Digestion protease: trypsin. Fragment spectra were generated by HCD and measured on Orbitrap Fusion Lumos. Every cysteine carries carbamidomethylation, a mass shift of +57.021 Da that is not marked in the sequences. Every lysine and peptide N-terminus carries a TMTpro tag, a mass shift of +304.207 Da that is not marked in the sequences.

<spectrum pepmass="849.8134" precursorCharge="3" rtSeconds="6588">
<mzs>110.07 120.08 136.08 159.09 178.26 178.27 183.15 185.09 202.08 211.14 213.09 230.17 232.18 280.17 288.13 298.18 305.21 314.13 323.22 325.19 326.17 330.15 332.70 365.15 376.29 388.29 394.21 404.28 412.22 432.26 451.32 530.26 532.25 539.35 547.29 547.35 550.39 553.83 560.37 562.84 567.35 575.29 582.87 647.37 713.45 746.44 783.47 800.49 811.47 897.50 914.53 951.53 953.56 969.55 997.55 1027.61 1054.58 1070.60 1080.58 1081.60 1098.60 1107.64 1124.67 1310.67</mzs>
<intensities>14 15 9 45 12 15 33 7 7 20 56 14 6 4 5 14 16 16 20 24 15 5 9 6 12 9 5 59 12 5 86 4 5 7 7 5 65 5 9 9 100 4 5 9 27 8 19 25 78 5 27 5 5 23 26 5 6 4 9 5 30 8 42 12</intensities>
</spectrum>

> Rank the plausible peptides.
VYPFWTPDIPLNSYVK
Estimated confidence: very high
Could also be: none close

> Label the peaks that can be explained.
y1 (451.32); y2 (550.39); y3 (713.45); y4 (800.49); y5 (914.53); y6 (1027.61); y7 (1124.67); y7(2+) (562.84); b1 (404.28); b2 (567.35); b4 (811.47); b5 (997.55); b6 (1098.60); b8 (1310.67); y5-NH3 (897.50); y7-NH3 (1107.64); y7-H2O(2+) (553.83); b6-H2O (1080.58); a1 (376.29); a2 (539.35); a4 (783.47); a5 (969.55); a6 (1070.60); int IP-CO (183.15); int PD-CO (185.09); int NS (202.08); int IP (211.14); int PD (213.09); int WT (288.13); int TPD (314.13); int PLN (325.19); int PDI (326.17); int NSY (365.15); int PLNS (412.22); int PFWT (532.25); int PLNSY (575.29); Imm-F (120.08); Imm-Y (136.08); Imm-W (159.09); cleaved tag (305.21)